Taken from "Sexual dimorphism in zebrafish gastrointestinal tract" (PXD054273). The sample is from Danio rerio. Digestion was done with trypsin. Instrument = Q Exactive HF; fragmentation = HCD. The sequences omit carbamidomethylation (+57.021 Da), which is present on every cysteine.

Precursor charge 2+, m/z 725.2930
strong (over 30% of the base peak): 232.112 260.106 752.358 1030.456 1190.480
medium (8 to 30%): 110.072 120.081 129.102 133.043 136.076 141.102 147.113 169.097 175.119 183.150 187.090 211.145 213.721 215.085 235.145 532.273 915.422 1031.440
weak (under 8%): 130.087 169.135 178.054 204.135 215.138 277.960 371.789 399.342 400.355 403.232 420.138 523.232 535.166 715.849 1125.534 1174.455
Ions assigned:
- y1 +R, 175.12
- y3 +LD, 403.23
- y4 +E, 532.27
- y6 +GY, 752.36
- y7 +Y, 915.42
- y8 +D, 1030.46
- y9 +C, 1190.48
- b2 +CV, 260.11
- b3 +C, 420.14
- b4 +D, 535.17
- a1, 133.04
- a2, 232.11
- Imm-Y, 136.08
Possible peptides: {"CVCDYGYELDR": "almost certain"}
Modifications: only the fixed ones
Chemical formula: C60H88N16O22S2
Theoretical neutral mass: 1448.5701 Da
Error: +1.0 ppm
Bonds covered: 7 of 10
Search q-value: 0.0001
Precursor neutral mass: 1448.571 Da